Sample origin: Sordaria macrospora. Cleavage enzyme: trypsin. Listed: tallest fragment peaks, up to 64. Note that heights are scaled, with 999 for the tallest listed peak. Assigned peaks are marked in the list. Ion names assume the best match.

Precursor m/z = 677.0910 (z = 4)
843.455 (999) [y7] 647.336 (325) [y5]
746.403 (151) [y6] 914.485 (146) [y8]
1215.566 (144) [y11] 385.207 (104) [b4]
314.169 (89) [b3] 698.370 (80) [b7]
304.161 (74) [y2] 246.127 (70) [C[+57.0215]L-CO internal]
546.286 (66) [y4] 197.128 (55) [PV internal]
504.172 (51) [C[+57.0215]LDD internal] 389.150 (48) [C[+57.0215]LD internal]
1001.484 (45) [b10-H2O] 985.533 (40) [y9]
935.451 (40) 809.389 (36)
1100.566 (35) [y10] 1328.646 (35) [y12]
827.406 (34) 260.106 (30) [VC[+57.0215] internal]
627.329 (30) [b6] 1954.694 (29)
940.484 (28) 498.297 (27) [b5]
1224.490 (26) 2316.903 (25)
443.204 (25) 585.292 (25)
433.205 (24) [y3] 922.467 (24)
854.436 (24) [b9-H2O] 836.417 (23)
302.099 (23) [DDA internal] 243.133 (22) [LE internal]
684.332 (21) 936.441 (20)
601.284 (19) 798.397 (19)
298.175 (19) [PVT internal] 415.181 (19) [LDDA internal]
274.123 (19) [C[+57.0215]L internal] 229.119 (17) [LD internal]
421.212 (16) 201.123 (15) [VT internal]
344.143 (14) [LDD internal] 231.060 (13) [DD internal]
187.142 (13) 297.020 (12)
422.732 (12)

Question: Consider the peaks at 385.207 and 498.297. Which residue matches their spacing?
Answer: Taking the difference yields 113.090, in agreement with leucine or isoleucine (L/I), residue mass 113.084.

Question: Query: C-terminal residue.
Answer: Arginine, i.e. R.

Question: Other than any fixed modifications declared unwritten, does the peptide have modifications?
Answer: Yes. The peptide carries the following: carbamidomethylation on C13.

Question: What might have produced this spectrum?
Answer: ALEAIEASSFVVC[+57.0215]LDDAAPVTLEER
P(correct): 99%
Competing matches: none found
Probable second peptide in the scan: VIHDNFTIVEGLMTTVHSYTATQK [z=4] - 798.40 y7, 827.41 b7, 935.45 y8, 940.48 b8